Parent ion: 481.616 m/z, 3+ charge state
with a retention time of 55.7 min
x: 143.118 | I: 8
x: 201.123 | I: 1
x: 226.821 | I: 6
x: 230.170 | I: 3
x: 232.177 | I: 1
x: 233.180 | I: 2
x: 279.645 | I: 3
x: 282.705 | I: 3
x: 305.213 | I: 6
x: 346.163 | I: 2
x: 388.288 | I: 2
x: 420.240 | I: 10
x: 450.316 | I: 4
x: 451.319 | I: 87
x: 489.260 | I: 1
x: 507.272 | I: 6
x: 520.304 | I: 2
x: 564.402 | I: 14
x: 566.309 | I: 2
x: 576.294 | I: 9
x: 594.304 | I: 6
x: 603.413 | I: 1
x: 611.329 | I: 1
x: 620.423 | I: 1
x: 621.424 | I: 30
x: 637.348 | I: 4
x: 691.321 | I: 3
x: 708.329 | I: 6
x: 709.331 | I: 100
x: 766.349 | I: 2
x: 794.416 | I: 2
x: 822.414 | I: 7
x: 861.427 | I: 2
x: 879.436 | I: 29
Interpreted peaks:
- 451.319: y1 +K(tmtpro)
- 564.402: y2 +L
- 282.705: y2++
- 621.424: y3 +G
- 420.240: b1 +(tmtpro)-D
- 507.272: b2 +S
- 594.304: b3 +S
- 709.331: b4 +D
- 822.414: b5 +L
- 879.436: b6 +G
- 603.413: y3-H2O
- 489.260: b2-H2O
- 576.294: b3-H2O
- 691.321: b4-H2O
- 861.427: b6-H2O
- 566.309: a3
- 794.416: a5
- 305.213: whole tag
Sequence: (tmtpro)-DSSDLGLK(tmtpro) - 99%
Formula: C50[13C]14H109N11[15N]4O21
Share of listed intensity explained: 87%
Backbone bonds with an ion: 7 of 7
Protein: YdiY protein (ydiY, Q6MRC5)
Location: 115-122
Residues whose order the peaks leave open: none

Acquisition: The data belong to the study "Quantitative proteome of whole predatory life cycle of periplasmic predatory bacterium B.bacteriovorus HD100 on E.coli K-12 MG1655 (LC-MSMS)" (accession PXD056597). The sample comes from Bdellovibrio bacteriovorus HD100. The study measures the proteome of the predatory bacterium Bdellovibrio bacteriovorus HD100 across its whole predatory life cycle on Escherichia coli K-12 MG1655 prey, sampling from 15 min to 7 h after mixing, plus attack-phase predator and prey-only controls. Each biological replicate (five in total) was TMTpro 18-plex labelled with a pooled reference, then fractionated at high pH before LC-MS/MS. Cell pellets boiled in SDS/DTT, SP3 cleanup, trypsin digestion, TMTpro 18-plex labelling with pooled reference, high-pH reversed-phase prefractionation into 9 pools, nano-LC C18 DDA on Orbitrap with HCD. Recorded for this sample: strain: HD100 and K-12 MG1655; material: cell pellet; genotype: wild type; medium: Ca/HEPES buffer. Protein digestion was performed with trypsin. The spectra were recorded on Orbitrap Fusion Lumos.